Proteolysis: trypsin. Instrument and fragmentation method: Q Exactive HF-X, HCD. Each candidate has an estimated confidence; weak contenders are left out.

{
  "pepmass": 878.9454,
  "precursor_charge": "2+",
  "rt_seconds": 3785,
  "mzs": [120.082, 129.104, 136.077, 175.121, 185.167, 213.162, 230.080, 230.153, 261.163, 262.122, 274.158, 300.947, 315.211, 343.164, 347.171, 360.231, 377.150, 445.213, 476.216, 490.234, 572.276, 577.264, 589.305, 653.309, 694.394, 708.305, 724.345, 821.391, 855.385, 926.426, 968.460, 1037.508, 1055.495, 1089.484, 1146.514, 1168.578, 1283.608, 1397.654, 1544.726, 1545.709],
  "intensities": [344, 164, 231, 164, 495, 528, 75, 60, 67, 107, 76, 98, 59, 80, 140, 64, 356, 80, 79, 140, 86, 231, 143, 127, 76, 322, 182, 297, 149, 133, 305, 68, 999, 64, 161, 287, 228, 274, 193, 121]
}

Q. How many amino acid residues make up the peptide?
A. Number of residues: 15.

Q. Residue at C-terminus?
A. Arginine, R.

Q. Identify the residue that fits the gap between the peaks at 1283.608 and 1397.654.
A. A difference of 114.046 is observed; it matches asparagine (N), residue mass 114.043.

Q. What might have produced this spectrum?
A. VLFNDISFLMTEGDR, 0.99

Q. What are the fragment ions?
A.
1055.50  y9
213.16  b2
185.17  a2
377.15  internal FND
120.08  Imm-F
708.31  y6
968.46  y8
821.39  y7
1168.58  y10
1397.65  y12
577.26  y5
1283.61  y11
1544.73  y13
175.12  y1
589.31  b5
490.23  internal LFND
347.17  y3
262.12  internal FN
572.28  b5-NH3
343.16  internal NDI
476.22  y4
230.08  internal ND
261.16  internal LF
360.23  b3

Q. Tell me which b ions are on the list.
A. b2, b3 and b5.

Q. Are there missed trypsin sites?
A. None were missed.

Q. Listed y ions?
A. y1, y3, y4, y5, y6, y7, y8, y9, y10, y11, y12 and y13.

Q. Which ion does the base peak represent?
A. m/z 1055.495 is due to y9, that is, the last 9 residues (SFLMTEGDR), charge 1+.